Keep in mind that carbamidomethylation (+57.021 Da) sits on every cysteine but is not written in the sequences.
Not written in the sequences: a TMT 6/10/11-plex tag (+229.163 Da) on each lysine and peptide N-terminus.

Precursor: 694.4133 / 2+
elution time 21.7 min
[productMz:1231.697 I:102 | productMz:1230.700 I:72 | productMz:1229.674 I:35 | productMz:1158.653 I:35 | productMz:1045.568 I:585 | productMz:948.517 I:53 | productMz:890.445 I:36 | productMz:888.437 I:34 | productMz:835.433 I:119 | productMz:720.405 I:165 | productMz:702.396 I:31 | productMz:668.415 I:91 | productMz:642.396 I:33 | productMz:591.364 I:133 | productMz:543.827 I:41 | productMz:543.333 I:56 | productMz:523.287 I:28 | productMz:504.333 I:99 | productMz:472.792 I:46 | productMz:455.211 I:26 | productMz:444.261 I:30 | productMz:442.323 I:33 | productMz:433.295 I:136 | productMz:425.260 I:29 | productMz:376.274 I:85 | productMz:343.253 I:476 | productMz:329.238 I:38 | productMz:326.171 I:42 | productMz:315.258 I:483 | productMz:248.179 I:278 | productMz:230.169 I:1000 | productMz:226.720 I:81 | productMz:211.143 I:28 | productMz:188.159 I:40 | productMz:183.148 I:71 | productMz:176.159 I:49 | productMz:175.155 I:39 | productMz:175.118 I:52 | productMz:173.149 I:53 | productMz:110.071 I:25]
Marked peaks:
- 183.148: int PL-CO
- 211.143: int PL
- 230.169: cleaved tag
- 315.258: a1+
- 326.171: int PLD
- 343.253: b1+
- 376.274: y1+
- 433.295: y2+
- 455.211: int PLDE
- 504.333: y3+
- 523.287: y8++
- 591.364: y4+
- 668.415: b4+
- 702.396: y5-H2O+
- 720.405: y5+
- 835.433: y6+
- 948.517: y7+
- 1045.568: y8+
What it could be:
1. IPLDESAGK (99%)
Monoisotopic mass: 1386.8124 Da
Precursor mass error: -0.3 ppm
Matched intensity: 75%
Backbone bonds with an ion: 8 of 8
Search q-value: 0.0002

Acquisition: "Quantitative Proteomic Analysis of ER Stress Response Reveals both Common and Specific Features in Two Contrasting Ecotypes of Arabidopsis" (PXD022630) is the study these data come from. Sample organism: Arabidopsis thaliana. Digestion: trypsin. Acquired on Q Exactive with HCD.